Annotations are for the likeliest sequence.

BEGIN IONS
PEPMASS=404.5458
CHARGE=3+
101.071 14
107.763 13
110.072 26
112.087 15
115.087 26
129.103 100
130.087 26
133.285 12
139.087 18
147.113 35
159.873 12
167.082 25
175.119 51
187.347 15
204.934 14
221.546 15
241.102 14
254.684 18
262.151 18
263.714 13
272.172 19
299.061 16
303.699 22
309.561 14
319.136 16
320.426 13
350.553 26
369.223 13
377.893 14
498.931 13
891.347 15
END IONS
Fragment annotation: none made
ID: none found

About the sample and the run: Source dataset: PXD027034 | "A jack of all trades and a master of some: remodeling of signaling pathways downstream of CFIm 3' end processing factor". The origin of the sample is Homo sapiens. What were the spectra measured on? Q Exactive HF.